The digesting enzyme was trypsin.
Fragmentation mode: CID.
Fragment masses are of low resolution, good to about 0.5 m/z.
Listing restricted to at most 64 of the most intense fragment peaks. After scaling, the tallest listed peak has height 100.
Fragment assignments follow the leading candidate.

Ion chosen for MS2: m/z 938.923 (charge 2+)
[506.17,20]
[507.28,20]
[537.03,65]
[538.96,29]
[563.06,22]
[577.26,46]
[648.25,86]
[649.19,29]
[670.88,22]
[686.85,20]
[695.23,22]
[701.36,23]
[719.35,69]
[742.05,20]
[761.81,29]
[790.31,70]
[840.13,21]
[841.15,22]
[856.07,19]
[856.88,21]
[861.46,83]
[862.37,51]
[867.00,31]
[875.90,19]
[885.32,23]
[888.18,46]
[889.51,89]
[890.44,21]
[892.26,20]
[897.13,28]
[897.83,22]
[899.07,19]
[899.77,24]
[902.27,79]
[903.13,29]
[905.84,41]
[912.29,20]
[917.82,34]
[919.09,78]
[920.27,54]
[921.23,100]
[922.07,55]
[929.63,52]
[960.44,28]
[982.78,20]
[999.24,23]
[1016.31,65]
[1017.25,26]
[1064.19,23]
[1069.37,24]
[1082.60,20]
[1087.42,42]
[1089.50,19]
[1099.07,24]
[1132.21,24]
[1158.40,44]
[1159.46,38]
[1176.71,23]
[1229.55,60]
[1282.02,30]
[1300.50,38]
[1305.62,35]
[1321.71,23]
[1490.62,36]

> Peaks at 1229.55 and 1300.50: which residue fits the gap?
Observed difference: 70.95. Matching residue: alanine (A). Residue mass: 71.04.

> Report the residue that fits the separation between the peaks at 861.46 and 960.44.
The residue matching the gap of 98.98 is valine (V), residue mass 99.07.

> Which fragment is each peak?
y5+ at 577.26 | y6+ +A at 648.25 | y7+ +A at 719.35 | y8+ +A at 790.31 | y9+ +A at 861.46 | y10+ +V at 960.44 | y11+ +E at 1089.50 | y13+ +ES at 1305.62 | y15+ +GQ at 1490.62 | b10+ at 1016.31 | b11+ +A at 1087.42 | b12+ +A at 1158.40 | b13+ +A at 1229.55 | b14+ +A at 1300.50 | b11-H2O+ at 1069.37 | y7-H2O+ or b7+ at 701.36 | precursor-H2O++ at 929.63 | y6+ isotope at 649.19 | y9+ isotope at 862.37 | b10+ isotope at 1017.25 | b12+ isotope at 1159.46

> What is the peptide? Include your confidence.
DAAEGQESEVAAAATEEAK
Certainty: 99%

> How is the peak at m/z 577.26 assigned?
Ion y5+ is the peak at m/z 577.26: the last 5 residues (TEEAK), charge 1+.